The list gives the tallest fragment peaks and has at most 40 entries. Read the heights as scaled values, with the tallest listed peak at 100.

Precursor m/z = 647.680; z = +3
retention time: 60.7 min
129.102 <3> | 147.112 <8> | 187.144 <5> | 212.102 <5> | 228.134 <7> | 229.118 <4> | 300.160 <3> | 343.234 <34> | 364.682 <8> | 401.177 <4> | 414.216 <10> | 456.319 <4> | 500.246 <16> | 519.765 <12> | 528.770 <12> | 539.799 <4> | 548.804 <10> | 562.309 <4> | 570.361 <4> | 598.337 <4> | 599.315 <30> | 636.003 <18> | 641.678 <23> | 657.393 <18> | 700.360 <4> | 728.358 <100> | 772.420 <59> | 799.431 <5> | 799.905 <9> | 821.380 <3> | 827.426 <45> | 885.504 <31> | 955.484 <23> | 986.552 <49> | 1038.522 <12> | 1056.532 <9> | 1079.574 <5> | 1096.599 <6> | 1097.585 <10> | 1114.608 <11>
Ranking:
1. REDVVEVQTLDSNLPVK (0.99)
Calculated monoisotopic mass: 1940.0215 Da; Matched intensity: 93%; Bonds covered: 13 of 16
Assignments:
b6	728.36
y7	772.42
y9	986.55
b7	827.43
y3	343.23
y8	885.50
b5	599.32
precursor-H2O^3+	641.68
b8	955.48
y6	657.39
b4	500.25
b9^2+	528.77
b9-H2O^2+	519.77
b9-H2O	1038.52
y10	1114.61
y10-H2O^2+	548.80
y10-NH3	1097.59
b7^2+	414.22
b9	1056.53
b14^2+	799.91
b6^2+	364.68
y1	147.11
VQ internal	228.13
y10-H2O	1096.60
a7	799.43
y4	456.32
b3	401.18
VE internal	229.12
y5	570.36
a6	700.36
y11-H2O^2+	598.34
y1-H2O	129.10
b5^2+	300.16

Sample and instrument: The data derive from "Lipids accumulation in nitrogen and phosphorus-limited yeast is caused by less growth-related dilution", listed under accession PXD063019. The study's record names Yarrowia lipolytica and Rhodotorula toruloides. The sample: strain: IFO0880; material: cells; method: label-free data-dependent acquisition, Orbitrap Fusion Lumos. Digestion was done with trypsin. Peptide fragmentation: HCD.